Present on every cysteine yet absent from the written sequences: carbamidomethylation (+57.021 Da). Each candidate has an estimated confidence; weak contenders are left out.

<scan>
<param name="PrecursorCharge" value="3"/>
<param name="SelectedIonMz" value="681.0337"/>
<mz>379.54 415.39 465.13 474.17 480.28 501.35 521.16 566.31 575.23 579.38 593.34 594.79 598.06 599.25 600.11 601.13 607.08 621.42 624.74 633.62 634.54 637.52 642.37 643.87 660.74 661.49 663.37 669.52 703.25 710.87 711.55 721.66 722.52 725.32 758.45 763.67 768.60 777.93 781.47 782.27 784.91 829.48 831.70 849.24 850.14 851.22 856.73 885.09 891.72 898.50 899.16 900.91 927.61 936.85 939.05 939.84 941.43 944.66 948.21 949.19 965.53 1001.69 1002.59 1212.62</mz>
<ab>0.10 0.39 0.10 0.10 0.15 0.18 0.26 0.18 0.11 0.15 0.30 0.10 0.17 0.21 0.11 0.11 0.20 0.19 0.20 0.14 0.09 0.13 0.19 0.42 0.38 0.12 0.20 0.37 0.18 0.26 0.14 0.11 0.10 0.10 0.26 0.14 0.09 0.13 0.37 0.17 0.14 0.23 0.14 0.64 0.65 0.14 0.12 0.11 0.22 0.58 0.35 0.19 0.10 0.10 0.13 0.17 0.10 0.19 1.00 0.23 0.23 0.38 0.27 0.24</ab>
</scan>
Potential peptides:
- LGATHLKYGVGDAHFEVVK (confidence 99%)
Formula: C94H145N25O26
Precursor error: +0.0 ppm
Bond coverage: 12 of 18
Protein: Anaerobic nitrite reductase NSHB1 (NSHB1, O04986)
Residues: 105-123
Taxon: Oryza sativa
Interpreted peaks:
ion	m/z
b18(2+)	948.21
y15(2+)	850.14
b16(2+)	849.24
b17(2+)	898.50
y7(2+)	415.39
y9	1001.69
y12(2+)	660.74
y14(2+)	781.47
b6	593.34
y9 13C	1002.59
y6	758.45
b14(2+)	710.87
b12	1212.62
y7	829.48
b12(2+)	607.08
y5	621.42
b13(2+)	642.37
y9(2+)	501.35
y11(2+)	579.38
b5	480.28
b18-H2O(2+)	939.05

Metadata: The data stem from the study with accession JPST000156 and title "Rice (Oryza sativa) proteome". Species: Oryza sativa. Sample conditions: material: undifferentiated cultured cells; extract: tryptic digest. The proteins were cleaved with trypsin. Source instrument: LTQ Orbitrap. The fragment scans are low resolution (about ±0.5 m/z).